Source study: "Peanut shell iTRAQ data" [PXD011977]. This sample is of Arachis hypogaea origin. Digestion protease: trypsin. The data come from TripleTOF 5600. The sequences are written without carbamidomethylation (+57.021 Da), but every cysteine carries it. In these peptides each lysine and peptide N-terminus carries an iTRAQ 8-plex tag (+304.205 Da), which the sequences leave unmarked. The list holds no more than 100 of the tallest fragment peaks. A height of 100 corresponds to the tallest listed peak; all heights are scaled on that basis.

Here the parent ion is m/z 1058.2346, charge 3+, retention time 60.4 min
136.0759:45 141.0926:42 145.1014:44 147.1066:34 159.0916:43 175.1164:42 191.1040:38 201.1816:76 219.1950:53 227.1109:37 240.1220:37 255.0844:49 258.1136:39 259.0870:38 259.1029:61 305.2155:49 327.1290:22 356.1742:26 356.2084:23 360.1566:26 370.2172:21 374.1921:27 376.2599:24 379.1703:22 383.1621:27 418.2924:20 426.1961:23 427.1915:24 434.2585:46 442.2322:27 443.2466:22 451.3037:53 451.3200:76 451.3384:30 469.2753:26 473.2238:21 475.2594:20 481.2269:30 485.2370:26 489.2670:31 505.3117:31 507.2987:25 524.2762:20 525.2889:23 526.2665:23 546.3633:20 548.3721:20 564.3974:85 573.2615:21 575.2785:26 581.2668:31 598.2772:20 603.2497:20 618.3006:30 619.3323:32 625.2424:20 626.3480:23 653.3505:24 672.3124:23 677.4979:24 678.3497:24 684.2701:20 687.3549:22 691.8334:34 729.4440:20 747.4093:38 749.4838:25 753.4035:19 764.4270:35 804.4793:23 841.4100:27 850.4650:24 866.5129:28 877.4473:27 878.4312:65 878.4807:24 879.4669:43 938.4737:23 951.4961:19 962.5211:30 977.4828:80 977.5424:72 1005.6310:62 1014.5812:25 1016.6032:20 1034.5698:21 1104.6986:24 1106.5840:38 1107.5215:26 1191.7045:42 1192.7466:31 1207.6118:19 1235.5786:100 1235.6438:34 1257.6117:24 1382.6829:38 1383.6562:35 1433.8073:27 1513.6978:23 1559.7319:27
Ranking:
#1 EANQMVEEFMLAANVSVAEQILK (near certain)
Modified residues: only the fixed ones
Elemental formula: C125[13C]14H230N34[15N]2O43S2
Bonds covered: 12 of 22
Observed mass: 3171.682 Da
Order not fixed by the main ion series: A2-N3, Q4-M5, V6-E8, L11-V15, A18-Q20
Explained peaks:
- 451.3200: y1
- 564.3974: y2
- 677.4979: y3
- 1005.6310: y6
- 1104.6986: y7
- 1191.7045: y8
- 434.2585: b1
- 619.3323: b3
- 878.4312: b5
- 1235.5786: b8
- 1382.6829: b9
- 1513.6978: b10
- 729.4440: y11-H2O++
- 305.2155: cleaved tag